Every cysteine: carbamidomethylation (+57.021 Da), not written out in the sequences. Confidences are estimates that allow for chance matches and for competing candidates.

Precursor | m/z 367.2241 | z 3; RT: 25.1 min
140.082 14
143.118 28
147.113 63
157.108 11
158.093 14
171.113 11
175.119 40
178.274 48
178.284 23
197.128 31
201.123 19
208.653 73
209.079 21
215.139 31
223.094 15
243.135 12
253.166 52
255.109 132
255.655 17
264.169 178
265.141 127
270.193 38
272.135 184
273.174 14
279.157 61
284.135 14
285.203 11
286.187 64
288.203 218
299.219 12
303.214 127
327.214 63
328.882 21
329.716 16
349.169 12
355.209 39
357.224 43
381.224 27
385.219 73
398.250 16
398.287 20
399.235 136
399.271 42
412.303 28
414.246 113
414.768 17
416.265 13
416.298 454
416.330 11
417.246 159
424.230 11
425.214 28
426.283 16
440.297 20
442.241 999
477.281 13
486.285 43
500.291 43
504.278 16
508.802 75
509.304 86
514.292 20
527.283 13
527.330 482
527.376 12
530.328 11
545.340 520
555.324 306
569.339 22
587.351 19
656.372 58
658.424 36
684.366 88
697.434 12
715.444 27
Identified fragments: y1 +K = 147.113 | y2 +R = 303.214 | y3 +I = 416.298 | y3++ = 208.653 | y4 +E = 545.340 | y4++ = 273.174 | y5 +L = 658.424 | y5++ = 329.716 | y6 +G = 715.444 | y7++ +L = 414.768 | y8+++ +R = 328.882 | b2 +DR = 272.135 | b3 +L = 385.219 | b4 +G = 442.241 | b5 +L = 555.324 | b6 +E = 684.366 | b8++ +IR = 477.281 | y2-H2O = 285.203 | y2-NH3 = 286.187 | y3-H2O = 398.287 | y3-NH3 = 399.271 | y4-H2O = 527.330 | y4-H2O++ = 264.169 | y6-H2O = 697.434 | b2-NH3 = 255.109 | b4-H2O = 424.230 | b4-NH3 = 425.214 | a3 = 357.224 | a4 = 414.246 | a6 = 656.372 | internal LG-CO = 143.118 | internal LG = 171.113 | internal LE-CO = 215.139 | internal LE = 243.135 | internal RL = 270.193 | internal RLG = 327.214 | internal EIR-H2O = 381.224 | internal EIR = 399.235 | internal RLGL = 440.297
Sequences that fit:
  DRLGLEIRK (prob. 0.99)
Mods: none
Calculated mass: 1098.6509 Da
Mass error: -0.4 ppm
Share of listed intensity explained: 77%
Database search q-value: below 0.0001
From protein: Kinetochore protein Spc25 (SPC25, Q9HBM1)
Organism: Homo sapiens
Neutral mass: 1098.650 Da

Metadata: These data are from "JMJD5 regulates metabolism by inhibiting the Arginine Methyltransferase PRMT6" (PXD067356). Organisms in this study: Homo sapiens and Mus musculus. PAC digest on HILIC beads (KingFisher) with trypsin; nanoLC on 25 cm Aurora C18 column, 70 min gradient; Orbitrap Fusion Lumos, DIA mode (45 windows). The sample: genotype: JMJD5 wild type. The proteins had been digested by trypsin. Fragmentation by HCD; spectra measured on Orbitrap Fusion Lumos.